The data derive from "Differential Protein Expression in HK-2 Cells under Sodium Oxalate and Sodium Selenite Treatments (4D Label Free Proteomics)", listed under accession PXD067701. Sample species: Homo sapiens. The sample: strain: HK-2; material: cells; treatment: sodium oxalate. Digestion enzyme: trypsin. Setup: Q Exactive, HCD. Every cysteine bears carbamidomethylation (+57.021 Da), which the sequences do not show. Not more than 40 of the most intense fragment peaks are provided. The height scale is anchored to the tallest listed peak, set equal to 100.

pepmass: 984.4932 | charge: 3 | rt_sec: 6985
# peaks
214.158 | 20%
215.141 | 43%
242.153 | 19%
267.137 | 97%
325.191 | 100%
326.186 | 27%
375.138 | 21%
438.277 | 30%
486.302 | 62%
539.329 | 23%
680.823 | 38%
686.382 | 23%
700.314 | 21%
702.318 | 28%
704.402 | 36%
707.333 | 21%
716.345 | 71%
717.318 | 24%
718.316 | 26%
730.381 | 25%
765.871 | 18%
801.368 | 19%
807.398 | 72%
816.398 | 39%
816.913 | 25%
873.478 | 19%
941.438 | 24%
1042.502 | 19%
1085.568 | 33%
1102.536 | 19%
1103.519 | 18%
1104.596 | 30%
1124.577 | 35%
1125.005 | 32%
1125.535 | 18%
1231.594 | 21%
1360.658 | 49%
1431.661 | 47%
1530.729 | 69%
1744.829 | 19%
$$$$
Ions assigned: int PVQ = 325.191; y2 = 267.137; b15-H2O^2+ = 807.398; b13^2+ = 716.345; b14 = 1530.729; b12 = 1360.658; b13 = 1431.661; int TI = 215.141; b15^2+ = 816.398; b12^2+ = 680.823; y6 = 704.402; int PVQL = 438.277; b7 = 730.381; y6-H2O = 686.382; b13-H2O^2+ = 707.333; int EMN = 375.138; b11 = 1231.594; int QL-CO = 214.158; b10 = 1102.536; b16 = 1744.829; int QL = 242.153; b14^2+ = 765.871
Ranked matches:
1. LSQTSNVDKEEEAVTIEMNEPVQLTF (90%)
Modified residues: none
Formula: C126H203N31O48S
Monoisotopic mass: 2950.4117 Da
Mass error: +15.6 ppm
Share of listed intensity explained: 65%
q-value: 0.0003
Species: Homo sapiens
Measured neutral mass: 2950.458 Da
Order taken from the database: L1-V7, D8-E10, E17-E20, P21-L24, T25-F26